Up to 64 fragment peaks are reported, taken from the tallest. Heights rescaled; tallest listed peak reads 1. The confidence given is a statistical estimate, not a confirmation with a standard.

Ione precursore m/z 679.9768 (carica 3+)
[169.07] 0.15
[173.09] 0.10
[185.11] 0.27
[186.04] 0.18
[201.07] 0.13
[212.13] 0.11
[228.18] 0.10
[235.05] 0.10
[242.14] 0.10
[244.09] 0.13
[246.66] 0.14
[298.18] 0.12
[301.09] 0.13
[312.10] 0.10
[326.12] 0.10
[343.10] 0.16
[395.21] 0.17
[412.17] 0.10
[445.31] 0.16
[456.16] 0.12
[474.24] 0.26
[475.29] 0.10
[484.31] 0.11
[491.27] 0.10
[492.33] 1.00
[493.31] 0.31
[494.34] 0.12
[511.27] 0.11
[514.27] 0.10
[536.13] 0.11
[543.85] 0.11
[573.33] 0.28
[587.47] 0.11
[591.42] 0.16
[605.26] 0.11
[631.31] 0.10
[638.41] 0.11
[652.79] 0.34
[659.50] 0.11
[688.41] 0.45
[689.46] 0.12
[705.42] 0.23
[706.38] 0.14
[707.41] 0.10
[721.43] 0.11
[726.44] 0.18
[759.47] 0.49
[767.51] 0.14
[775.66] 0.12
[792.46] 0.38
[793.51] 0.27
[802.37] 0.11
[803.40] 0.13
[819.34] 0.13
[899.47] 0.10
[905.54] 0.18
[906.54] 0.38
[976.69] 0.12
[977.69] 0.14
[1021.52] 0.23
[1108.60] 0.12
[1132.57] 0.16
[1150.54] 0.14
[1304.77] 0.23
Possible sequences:
- GQNDLMGTAEDFADQFLR[Label:13C(6)15N(4)], probability 99%
Elemental formula: C80[13C]6H130N20[15N]4O31S
Theoretical neutral mass: 2036.9137 Da
Precursor error: -2.5 ppm
Intensity explained: 31%
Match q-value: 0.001
Source protein: Surfeit locus protein 4 (SURF4, O15260)
Species: Homo sapiens
Precursor neutral mass: 2036.909 Da
Stretches of unproven order: G1-A9
Labelled peaks: 759.47 [y_6], 688.41 [y_5], 906.54 [y_7], 652.79 [y_11-H2O++], 573.33 [y_4], 185.11 [y_1], 1021.52 [y_8], 445.31 [y_3], 1132.57 [b_11 or y_9-H2O], 169.07 [b_2-NH3], 1150.54 [y_9], 689.46 [y_5 isotope], 298.18 [y_2], 511.27 [b_5-NH3 or y_8++], 631.31 [a_6 or b_12-H2O++]

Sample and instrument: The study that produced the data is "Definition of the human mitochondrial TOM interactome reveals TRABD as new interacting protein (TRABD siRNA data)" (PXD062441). The sample was taken from Homo sapiens. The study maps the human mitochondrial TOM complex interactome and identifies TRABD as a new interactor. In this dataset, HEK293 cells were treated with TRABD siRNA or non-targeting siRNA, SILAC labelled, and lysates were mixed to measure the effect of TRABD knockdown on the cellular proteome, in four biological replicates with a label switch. Recorded for this sample: strain: HEK293 Flp-In T-REx; material: whole cell lysate; medium: SILAC DMEM high glucose with 10% dialyzed FBS; time: 72 h after siRNA transfection; silac mix: TRABD siRNA versus non-targeting siRNA. Digest: trypsin. Fragmentation was carried out by HCD, with Orbitrap Ascend as the instrument. Expect fragment mass errors of up to 0.5 m/z.